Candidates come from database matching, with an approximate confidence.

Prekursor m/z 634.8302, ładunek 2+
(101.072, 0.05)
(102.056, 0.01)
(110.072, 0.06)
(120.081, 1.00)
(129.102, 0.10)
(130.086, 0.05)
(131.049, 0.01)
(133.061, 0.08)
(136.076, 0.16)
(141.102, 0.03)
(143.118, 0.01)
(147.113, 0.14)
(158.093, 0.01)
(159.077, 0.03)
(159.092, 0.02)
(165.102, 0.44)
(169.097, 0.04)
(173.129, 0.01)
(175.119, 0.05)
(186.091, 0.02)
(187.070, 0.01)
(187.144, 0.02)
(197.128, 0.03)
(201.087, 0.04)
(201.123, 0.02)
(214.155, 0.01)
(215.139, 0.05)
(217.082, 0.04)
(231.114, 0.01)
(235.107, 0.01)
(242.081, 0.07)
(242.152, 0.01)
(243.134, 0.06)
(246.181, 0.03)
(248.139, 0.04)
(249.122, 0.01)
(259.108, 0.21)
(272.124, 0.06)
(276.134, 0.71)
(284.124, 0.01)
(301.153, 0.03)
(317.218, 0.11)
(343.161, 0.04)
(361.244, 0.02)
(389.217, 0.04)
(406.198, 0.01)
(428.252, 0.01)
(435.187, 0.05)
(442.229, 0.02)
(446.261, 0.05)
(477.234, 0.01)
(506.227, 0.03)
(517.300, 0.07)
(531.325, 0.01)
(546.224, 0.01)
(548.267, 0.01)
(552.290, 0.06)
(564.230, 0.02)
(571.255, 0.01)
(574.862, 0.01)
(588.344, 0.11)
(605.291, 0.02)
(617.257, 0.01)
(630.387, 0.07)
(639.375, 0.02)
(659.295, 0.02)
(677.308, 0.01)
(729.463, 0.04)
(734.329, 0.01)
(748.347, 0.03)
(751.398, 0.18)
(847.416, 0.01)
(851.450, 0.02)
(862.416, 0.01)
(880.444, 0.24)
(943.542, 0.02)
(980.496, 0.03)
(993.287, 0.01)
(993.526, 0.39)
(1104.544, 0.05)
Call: FQIEYAAEAVK
Reliability: 99%
Modifications: none
Chemical formula: C59H89N13O18
Error: +0.8 ppm
Explained intensity: 71%
Bond coverage: 8 of 10
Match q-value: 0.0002
Neutral mass: 1267.646 Da
Fragment assignments: 101.07 = imm Q, 102.06 = imm E, 120.08 = imm F, 129.10 = y(1)-H2O, 130.09 = y(1)-NH3, 136.08 = imm Y, 147.11 = y(1), 201.09 = internal AE, 214.16 = internal QI-CO, 215.14 = internal IE-CO, 235.11 = internal YA, 242.15 = internal QI, 243.13 = internal IE, 246.18 = y(2), 248.14 = a(2), 259.11 = b(2)-NH3, 272.12 = internal AAE, 276.13 = b(2), 317.22 = y(3), 343.16 = internal AAEA, 389.22 = b(3), 406.20 = internal IEY, 428.25 = y(4)-H2O, 435.19 = internal EYAA, 446.26 = y(4), 477.23 = internal IEYA, 517.30 = y(5), 552.29 = y(10)-H2O++, 751.40 = y(7), 880.44 = y(8), 993.53 = y(9), 1104.54 = b(10)-H2O

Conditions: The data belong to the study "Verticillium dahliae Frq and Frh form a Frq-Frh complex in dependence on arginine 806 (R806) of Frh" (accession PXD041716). This sample is of Verticillium dahliae JR2 origin. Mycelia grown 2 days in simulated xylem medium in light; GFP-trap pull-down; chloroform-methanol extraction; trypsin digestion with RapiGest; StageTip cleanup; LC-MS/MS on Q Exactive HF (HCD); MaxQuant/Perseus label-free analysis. Experimental condition: strain: JR2; material: mycelium; medium: simulated xylem medium; time: 2 days; extract: GFP pull-down eluate. Proteolysis: trypsin. Measured on Q Exactive HF. Fragment m/z values are singly charged equivalents where a charge could be assigned, and as recorded otherwise.